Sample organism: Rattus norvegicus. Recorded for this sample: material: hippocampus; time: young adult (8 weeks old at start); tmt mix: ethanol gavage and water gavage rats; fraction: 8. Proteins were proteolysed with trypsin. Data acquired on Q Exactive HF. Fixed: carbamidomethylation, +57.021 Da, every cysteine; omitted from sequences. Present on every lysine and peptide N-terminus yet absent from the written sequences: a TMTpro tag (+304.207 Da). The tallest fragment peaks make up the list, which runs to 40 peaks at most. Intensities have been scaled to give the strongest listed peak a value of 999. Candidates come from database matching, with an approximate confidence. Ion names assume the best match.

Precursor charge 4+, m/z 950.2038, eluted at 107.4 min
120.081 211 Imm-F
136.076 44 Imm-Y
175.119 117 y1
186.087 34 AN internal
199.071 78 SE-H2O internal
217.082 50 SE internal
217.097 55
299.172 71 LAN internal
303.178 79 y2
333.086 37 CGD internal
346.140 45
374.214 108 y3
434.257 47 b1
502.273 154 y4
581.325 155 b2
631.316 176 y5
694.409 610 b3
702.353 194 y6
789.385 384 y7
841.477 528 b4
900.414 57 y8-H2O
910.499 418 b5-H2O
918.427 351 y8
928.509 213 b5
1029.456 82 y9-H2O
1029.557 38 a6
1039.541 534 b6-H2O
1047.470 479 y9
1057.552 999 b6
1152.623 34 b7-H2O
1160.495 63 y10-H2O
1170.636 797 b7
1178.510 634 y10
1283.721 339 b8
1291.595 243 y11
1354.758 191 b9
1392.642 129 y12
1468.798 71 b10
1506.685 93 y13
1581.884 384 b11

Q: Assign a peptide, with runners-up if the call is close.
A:
* EFIFSELLANLYSCGDQNTLMEESAEQAQR, 99%

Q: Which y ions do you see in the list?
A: y1, y2, y3, y4, y5, y6, y7, y8, y9, y10, y11, y12 and y13.